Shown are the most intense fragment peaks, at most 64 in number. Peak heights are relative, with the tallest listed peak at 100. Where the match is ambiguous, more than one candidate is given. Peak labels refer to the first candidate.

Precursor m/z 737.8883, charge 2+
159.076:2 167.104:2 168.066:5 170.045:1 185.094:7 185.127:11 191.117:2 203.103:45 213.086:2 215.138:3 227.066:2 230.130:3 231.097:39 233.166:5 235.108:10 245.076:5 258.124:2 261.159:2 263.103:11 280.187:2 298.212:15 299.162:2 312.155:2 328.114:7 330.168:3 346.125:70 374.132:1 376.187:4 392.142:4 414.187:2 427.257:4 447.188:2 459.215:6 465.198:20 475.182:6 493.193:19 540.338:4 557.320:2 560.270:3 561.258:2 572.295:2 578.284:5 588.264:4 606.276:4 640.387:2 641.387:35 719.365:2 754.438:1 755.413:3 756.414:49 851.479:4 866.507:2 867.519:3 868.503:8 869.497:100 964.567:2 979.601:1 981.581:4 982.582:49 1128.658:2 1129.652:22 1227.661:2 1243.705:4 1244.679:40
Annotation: 185.127 = y1 | 298.212 = y2 | 427.257 = y3 | 540.338 = y4 | 641.387 = y5 | 756.414 = y6 | 869.497 = y7 | 982.582 = y8 | 1129.652 = y9 | 1244.679 = y10 | 231.097 = b2 | 346.125 = b3 | 493.193 = b4 | 606.276 = b5 | 719.365 = b6 | 851.479 = y7-18 | 964.567 = y8-18 | 1227.661 = y10-17 | 213.086 = b2-18 | 328.114 = b3-18 | 475.182 = b4-18 | 588.264 = b5-18 | 203.103 = a2 | 465.198 = a4 | 578.284 = a5 | 215.138 = int TL | 227.066 = int ED-18 | 233.166 = int FI-28 | 235.108 = int DF-28 | 245.076 = int ED | 261.159 = int FI | 263.103 = int DF | 312.155 = int IDT-18 | 330.168 = int IDT | 376.187 = int DFI
What it could be: {"TEDFIIDTLELR[Label:13C(6)15N(4)]": 0.99}
Elemental formula: C59[13C]6H105N11[15N]4O23
Theoretical neutral mass: 1473.7590 Da
Backbone bonds with an ion: 10 of 11
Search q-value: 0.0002
Organism: Homo sapiens
Observed mass: 1473.762 Da
Stretches of unproven order: T1-E2

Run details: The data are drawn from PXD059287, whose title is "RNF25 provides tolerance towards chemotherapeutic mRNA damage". Species sampled: Homo sapiens. Sample conditions: strain: HAP1; material: cells; dose: 5 µM; time: 4 hours; extract: diGly (ubiquitin remnant) peptide enrichment. Enzyme used for proteolysis: trypsin. Tandem mass spectra were obtained on Q Exactive Plus by means of HCD fragmentation.